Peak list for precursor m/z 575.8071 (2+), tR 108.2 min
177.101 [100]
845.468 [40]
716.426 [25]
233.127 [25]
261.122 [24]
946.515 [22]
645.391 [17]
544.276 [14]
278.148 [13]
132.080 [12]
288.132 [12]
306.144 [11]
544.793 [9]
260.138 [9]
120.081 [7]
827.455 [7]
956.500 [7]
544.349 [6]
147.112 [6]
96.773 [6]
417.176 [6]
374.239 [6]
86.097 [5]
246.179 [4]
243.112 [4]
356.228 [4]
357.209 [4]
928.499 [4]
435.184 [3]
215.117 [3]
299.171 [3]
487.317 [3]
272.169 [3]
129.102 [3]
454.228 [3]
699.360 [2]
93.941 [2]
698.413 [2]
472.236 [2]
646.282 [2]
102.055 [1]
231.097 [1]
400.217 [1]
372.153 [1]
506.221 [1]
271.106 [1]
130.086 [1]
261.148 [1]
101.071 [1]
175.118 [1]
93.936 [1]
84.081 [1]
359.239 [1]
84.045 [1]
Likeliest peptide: [Carbamidomethyl]-FTEATGIQVK - leaning
Annotated peaks:
177.101 [100] [a1]
845.468 [40] [y8]
716.426 [25] [y7]
233.127 [25] [n/a]
261.122 [24] [n/a]
946.515 [22] [y9]
645.391 [17] [y6]
544.276 [14] [n/a]
278.148 [13] [a2]
132.080 [12] [n/a]
288.132 [12] [b2-H2O]
306.144 [11] [b2]
544.793 [9] [n/a]
260.138 [9] [n/a]
120.081 [7] [F immonium]
827.455 [7] [y8-H2O]
956.500 [7] [n/a]
544.349 [6] [y5]
147.112 [6] [y1]
96.773 [6] [n/a]
417.176 [6] [b3-H2O]
374.239 [6] [y3]
86.097 [5] [L/I immonium]
246.179 [4] [y2]
243.112 [4] [n/a]
356.228 [4] [y3-H2O]
357.209 [4] [y3-NH3]
928.499 [4] [y9-H2O]
435.184 [3] [b3]
215.117 [3] [n/a]
299.171 [3] [int(GIQ)]
487.317 [3] [y4]
272.169 [3] [n/a]
129.102 [3] [y1-H2O]
454.228 [3] [n/a]
699.360 [2] [n/a]
93.941 [2] [n/a]
698.413 [2] [y7-H2O]
472.236 [2] [n/a]
646.282 [2] [b6-H2O]
102.055 [1] [E immonium]
231.097 [1] [int(TE)]
400.217 [1] [int(TGIQ)]
372.153 [1] [n/a]
506.221 [1] [b4]
271.106 [1] [n/a]
130.086 [1] [y1-NH3]
261.148 [1] [n/a]
101.071 [1] [Q immonium]
175.118 [1] [n/a]
93.936 [1] [n/a]
84.081 [1] [K-NH3 immonium]
359.239 [1] [n/a]
84.045 [1] [E-H2O immonium]

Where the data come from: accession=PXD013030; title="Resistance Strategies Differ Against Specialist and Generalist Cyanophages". The sample: organism: Synechococcus; treatment: cyanophage infection. Cleavage enzyme: trypsin. MS2 spectra: HCD, acquired on Q Exactive.